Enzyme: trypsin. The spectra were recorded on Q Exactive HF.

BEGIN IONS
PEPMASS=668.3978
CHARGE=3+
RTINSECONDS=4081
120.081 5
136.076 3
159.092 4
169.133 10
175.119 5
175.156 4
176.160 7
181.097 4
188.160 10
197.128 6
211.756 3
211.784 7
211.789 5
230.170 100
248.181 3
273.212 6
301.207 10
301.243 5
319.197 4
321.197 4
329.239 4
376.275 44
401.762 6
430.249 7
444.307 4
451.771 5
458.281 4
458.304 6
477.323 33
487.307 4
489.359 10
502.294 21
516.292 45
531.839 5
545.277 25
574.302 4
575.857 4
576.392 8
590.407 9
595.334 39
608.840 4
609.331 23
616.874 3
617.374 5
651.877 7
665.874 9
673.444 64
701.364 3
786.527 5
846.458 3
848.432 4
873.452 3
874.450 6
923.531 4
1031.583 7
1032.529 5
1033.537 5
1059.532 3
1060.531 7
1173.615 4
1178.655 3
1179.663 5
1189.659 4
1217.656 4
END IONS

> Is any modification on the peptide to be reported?
Yes, the peptide is modified: a TMT 6/10/11-plex tag on the N-terminus, a TMT 6/10/11-plex tag on K4 and a TMT 6/10/11-plex tag on K11.

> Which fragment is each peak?
y1	376.275
y2	477.323
y3	576.392
y4	673.444
y5	786.527
b1	301.207
b2	430.249
b3	545.277
b4++	451.771
b5	1031.583
b5++	516.292
b6	1217.656
b6++	609.331
b7++	665.874
a1	273.212
a6	1189.659
int. PV-CO	169.133
int. PV	197.128
int. K[+229.1629]E	487.307
immonium W	159.092
tag ion	230.170

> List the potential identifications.
[+229.1629]-AEDK[+229.1629]EWIPVTK[+229.1629], probability 99%

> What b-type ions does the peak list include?
b1, b2, b3, b4, b5, b6 and b7.